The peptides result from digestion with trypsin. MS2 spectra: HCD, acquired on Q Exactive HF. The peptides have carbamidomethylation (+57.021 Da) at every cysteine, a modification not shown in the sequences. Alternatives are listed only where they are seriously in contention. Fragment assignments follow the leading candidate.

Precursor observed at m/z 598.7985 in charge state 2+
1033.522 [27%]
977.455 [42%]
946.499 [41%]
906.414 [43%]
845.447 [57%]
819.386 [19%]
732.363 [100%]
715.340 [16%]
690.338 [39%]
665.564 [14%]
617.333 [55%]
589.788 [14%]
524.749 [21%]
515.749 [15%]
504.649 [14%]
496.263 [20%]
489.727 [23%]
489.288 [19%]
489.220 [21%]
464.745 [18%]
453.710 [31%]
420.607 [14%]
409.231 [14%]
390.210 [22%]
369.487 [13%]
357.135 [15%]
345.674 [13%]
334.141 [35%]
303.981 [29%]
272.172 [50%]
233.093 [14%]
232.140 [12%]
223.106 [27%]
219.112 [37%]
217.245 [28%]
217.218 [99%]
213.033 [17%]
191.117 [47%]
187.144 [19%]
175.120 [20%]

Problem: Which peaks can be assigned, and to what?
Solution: 175.12 -> y1 +R; 390.21 -> y3 +QS; 617.33 -> y5 +QV; 732.36 -> y6 +D; 845.45 -> y7 +L; 946.50 -> y8 +T; 1033.52 -> y9 +S; 715.34 -> y6-NH3; 464.75 -> y8-H2O 2+; 233.09 -> b2-H2O; 334.14 -> b3-H2O; 223.11 -> a2; 589.79 -> p-H2O 2+

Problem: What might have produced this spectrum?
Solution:
#1 YSTLDQVQSR, probability 99%

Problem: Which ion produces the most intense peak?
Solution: m/z 732.363: y6, the last 6 residues (DQVQSR), charge 1+.

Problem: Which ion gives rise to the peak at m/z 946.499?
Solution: mz=946.499; ion=y8; description=the last 8 residues (TLDQVQSR), charge 1+